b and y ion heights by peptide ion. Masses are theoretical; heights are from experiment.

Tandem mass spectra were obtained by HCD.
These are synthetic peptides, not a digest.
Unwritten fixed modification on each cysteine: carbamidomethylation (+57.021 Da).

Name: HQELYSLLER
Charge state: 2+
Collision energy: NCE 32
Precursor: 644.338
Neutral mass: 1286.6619
175.119/228 y1+
266.125/572 b2+
304.162/45 y2+
390.716/7 y6++
395.167/135 b3+
417.246/72 y3+
447.258/5 y7++
508.251/80 b4+
530.330/76 y4+
575.809/21 y9++
617.362/265 y5+
671.315/41 b5+
758.347/23 b6+
780.425/348 y6+
871.431/28 b7+
893.509/371 y7+
984.515/25 b8+
1022.552/1000 y8+
1113.557/16 b9+
1150.610/652 y9+

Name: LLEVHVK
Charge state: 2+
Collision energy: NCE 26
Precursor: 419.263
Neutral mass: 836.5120
147.113/32 y1+
227.175/226 b2+
246.181/43 y2+
296.676/2 b5++
306.179/8 y5++
356.218/24 b3+
362.721/94 y6++
383.240/112 y3+
455.286/3 b4+
482.309/156 y4+
592.345/24 b5+
611.351/1000 y5+
691.414/15 b6+
724.435/426 y6+

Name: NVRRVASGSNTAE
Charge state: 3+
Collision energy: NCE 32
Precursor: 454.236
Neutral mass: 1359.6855
148.060/796 y1+
219.098/162 y2+
420.744/86 b8++
464.260/311 b9++
521.281/885 b10++
571.805/1000 b11++
607.323/341 b12++

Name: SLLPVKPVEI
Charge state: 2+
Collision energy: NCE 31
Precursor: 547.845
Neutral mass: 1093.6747
132.102/148 y1+
201.123/1000 b2+
261.145/55 y2+
314.207/132 b3+
360.213/9 y3+
368.242/28 b7++
391.245/634 y7++
411.260/17 b4+
447.787/77 y8++
457.266/519 y4+
510.329/7 b5+
585.361/263 y5+
638.424/6 b6+
684.429/87 y6+
735.476/17 b7+
781.482/965 y7+
834.545/21 b8+
894.566/134 y8+
963.587/44 b9+

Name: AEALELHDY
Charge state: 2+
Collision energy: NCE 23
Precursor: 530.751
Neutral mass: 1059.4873
182.081/26 y1+
201.087/659 b2+
272.124/282 b3+
297.108/26 y2+
385.208/66 b4+
395.193/25 y6++
430.711/88 y7++
434.167/98 y3+
440.214/12 b8++
495.232/38 y8++
514.251/42 b5+
547.251/163 y4+
627.335/14 b6+
676.294/347 y5+
764.394/20 b7+
789.378/323 y6+
860.415/1000 y7+
879.421/19 b8+
989.457/37 y8+

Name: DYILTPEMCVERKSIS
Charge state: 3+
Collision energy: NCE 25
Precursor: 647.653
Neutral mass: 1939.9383
106.050/84 y1+
219.134/67 y2+
279.098/467 b2+
392.182/262 b3+
505.266/64 b4+
590.362/67 y5+
606.313/47 b5+
668.323/725 y11++
718.847/659 y12++
775.389/1000 y13++
831.931/502 y14++

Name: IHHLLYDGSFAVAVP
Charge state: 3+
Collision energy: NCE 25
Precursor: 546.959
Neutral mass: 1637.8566
116.071/733 y1+
215.139/53 y2+
251.150/17 b2+
307.692/7 b5++
388.209/8 b3+
389.224/8 b6++
446.737/7 b7++
501.293/15 b4+
518.764/29 b9++
592.298/157 b10++
627.817/1000 b11++
677.351/721 b12++
712.870/745 b13++
762.404/103 b14++
763.394/28 y14++
777.441/16 b6+
892.468/11 b7+
1036.521/17 b9+
1183.589/9 b10+
1254.627/61 b11+
1353.695/11 b12+
1424.732/20 b13+

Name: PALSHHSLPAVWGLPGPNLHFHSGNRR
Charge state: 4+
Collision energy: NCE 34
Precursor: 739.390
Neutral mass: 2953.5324
169.097/109 b2+
175.119/95 y1+
282.181/21 b3+
322.169/10 b6++
365.685/37 b7++
369.213/10 b4+
413.215/32 y10+++
422.227/63 b8++
437.226/10 y7++
445.566/23 y11+++
464.573/20 y12+++
470.754/66 b9++
496.924/119 y13+++
505.755/24 y8++
506.272/196 b5+
534.618/8 y14+++
555.806/71 b11++
562.297/30 y9++
589.316/7 y5+
619.318/15 y10++
643.331/47 b6+
648.846/28 b12++
667.845/66 y11++
677.357/215 b13++
696.356/127 y12++
726.375/7 y6+
730.363/61 b7+
733.899/14 b14++
744.882/1000 y13++
801.424/53 y14++
829.935/301 y15++
843.447/144 b8+
873.444/13 y7+
916.484/8 b18++
922.974/175 y16++
929.488/9 y25+++
972.509/36 y17++
973.026/38 b19++
1008.027/16 y18++
1010.503/13 y8+
1011.537/68 b10+
1056.554/36 y19++
1110.605/76 b11+
1353.706/20 b13+

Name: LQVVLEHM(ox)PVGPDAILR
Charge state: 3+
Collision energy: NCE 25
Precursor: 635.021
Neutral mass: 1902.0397
175.119/23 y1+
242.150/602 b2+
288.203/10 y2+
294.179/3 y5++
341.218/167 b3+
342.706/44 y6++
371.216/29 y7++
401.287/11 y3+
410.240/6 b7++
440.287/31 b4+
469.277/43 y9++
472.324/37 y4+
483.758/51 b8++
532.284/15 b9++
542.795/25 y10++
553.371/13 b5+
581.818/35 b10++
587.351/13 y5+
610.329/7 b11++
611.324/72 y11++
675.845/57 y12++
684.404/76 y6+
732.387/185 y13++
741.425/293 y7+
751.887/4 b14++
781.922/414 y14++
819.472/11 b7+
831.456/1000 y15++
840.494/20 y8+
895.485/48 y16++
937.547/209 y9+
966.508/28 b8+
1084.582/24 y10+
1162.629/12 b10+
1219.650/10 b11+
1221.641/9 y11+
1350.683/3 y12+

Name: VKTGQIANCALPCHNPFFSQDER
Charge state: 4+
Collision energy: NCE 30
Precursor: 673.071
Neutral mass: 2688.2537
175.119/158 y1+
228.171/171 b2+
304.162/800 y2+
419.188/98 y3+
486.750/74 b9++
514.298/174 b5+
547.247/194 y4+
627.382/150 b6+
634.279/590 y5+
638.789/180 y10++
698.420/181 b7+
718.804/113 y11++
767.331/931 y12++
781.348/617 y6+
812.462/144 b8+
823.873/255 y13++
832.903/197 b15++
859.391/175 y14++
928.416/98 y7+
939.406/100 y15++
972.493/73 b9+
996.428/90 y16++
1025.469/1000 y8+
1043.530/193 b10+
1139.512/350 y9+
1276.571/117 y10+

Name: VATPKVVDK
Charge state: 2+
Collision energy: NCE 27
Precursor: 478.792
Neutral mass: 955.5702
147.113/229 y1+
171.113/641 b2+
262.140/108 y2+
272.160/298 b3+
294.689/16 y5++
343.216/214 y6++
361.208/56 y3+
393.740/910 y7++
405.740/8 b8++
429.258/235 y8++
460.277/50 y4+
497.308/13 b5+
588.372/60 y5+
596.377/46 b6+
685.424/1000 y6+
695.445/55 b7+
786.472/509 y7+
810.472/143 b8+
857.509/243 y8+